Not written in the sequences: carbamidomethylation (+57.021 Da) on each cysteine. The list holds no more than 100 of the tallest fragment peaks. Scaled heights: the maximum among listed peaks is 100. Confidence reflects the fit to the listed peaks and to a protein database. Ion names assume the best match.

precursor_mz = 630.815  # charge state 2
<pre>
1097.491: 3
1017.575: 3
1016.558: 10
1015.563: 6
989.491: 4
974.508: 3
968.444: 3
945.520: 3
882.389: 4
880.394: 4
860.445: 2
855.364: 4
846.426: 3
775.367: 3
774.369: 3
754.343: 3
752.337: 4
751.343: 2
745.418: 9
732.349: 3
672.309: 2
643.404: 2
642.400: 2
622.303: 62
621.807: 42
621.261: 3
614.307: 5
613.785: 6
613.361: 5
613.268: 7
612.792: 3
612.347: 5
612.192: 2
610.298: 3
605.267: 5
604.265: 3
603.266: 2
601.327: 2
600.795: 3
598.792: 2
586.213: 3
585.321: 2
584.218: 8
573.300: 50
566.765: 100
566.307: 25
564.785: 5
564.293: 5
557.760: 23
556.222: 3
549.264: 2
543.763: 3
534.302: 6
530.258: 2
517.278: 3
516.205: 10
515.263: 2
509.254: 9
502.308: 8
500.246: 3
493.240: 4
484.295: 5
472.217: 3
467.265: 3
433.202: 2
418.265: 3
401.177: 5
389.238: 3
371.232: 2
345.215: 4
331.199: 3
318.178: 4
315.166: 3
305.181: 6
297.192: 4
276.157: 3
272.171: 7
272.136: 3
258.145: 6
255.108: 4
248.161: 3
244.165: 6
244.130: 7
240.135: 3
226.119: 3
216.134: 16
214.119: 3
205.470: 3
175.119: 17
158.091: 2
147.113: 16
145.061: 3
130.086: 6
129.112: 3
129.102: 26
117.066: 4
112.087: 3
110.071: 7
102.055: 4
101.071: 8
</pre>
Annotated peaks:
147.11 y1
276.16 y2
389.24 y3
745.42 y6
860.45 y7
989.49 y8
573.30 y9^2
272.14 b2
401.18 b3
516.21 b4
672.31 b5
493.24 b8^2
557.76 b9^2
129.10 y1-H2O
130.09 y1-NH3
258.15 y2-H2O
371.23 y3-H2O
564.29 y9-H2O^2
564.79 y9-NH3^2
255.11 b2-NH3
855.36 b7-NH3
968.44 b8-NH3
1097.49 b9-NH3
621.81 prec-H2O^2
622.30 prec-NH3^2
472.22 int DREA
102.06 imm(E)
112.09 imm(R-NH3)
129.11 imm(R)
Sequence: DREDREALEK
Probability correct: 0.99
Runners-up: none found
Modifications: none; Bond coverage: 8 of 9; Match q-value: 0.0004; Protein: Microfibrillar-associated protein 1 (MFAP1, P55081); Protein positions: 290-299; Protein's organism: Homo sapiens

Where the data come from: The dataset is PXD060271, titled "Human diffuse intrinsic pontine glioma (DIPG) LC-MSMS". The sample was sourced from Homo sapiens. Sample conditions: material: cells; extract: anti-Flag immunoprecipitation. enzyme=trypsin. MS2 spectra: HCD, acquired on Q Exactive HF.